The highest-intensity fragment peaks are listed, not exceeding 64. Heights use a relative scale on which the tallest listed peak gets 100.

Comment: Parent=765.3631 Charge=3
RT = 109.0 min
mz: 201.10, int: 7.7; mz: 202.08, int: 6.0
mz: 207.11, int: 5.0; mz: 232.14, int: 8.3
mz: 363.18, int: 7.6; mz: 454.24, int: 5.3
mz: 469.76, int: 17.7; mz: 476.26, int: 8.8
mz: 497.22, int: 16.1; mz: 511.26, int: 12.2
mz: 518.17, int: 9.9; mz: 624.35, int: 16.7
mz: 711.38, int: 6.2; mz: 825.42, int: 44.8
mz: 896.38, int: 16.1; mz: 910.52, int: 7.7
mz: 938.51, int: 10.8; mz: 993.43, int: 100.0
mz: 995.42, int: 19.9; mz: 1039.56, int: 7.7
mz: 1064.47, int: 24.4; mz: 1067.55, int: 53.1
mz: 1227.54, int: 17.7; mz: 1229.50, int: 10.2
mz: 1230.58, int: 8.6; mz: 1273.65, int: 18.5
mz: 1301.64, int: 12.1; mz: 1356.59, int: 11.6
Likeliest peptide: RAPEGLSNLEYAPMC[+57.0215]EIMGR
Confidence: 99%
Next best: none
Chemical formula: C96H156N28O31S3 | Theoretical neutral mass: 2293.0653 Da | Precursor error: +0.9 ppm | Explained intensity: 86%
Fragment assignments:
mz: 201.10, int: 7.7 none; mz: 202.08, int: 6.0 int SN
mz: 207.11, int: 5.0 none; mz: 232.14, int: 8.3 y2
mz: 363.18, int: 7.6 y3; mz: 454.24, int: 5.3 b4
mz: 469.76, int: 17.7 b9^2; mz: 476.26, int: 8.8 y4
mz: 497.22, int: 16.1 y8^2; mz: 511.26, int: 12.2 b5
mz: 518.17, int: 9.9 none; mz: 624.35, int: 16.7 b6
mz: 711.38, int: 6.2 b7; mz: 825.42, int: 44.8 b8
mz: 896.38, int: 16.1 y7; mz: 910.52, int: 7.7 none
mz: 938.51, int: 10.8 b9; mz: 993.43, int: 100.0 y8
mz: 995.42, int: 19.9 none; mz: 1039.56, int: 7.7 a10
mz: 1064.47, int: 24.4 y9; mz: 1067.55, int: 53.1 b10
mz: 1227.54, int: 17.7 y10; mz: 1229.50, int: 10.2 none
mz: 1230.58, int: 8.6 none; mz: 1273.65, int: 18.5 a12
mz: 1301.64, int: 12.1 b12; mz: 1356.59, int: 11.6 y11

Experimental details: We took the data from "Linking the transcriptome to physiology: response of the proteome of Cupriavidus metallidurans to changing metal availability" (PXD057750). The biological source of the sample is Cupriavidus metallidurans CH34. Conditions of this sample: medium: Tris-buffered mineral salt medium with sodium gluconate. Protein digestion was performed with trypsin. Acquisition details: instrument Orbitrap Exploris 480, fragmentation HCD.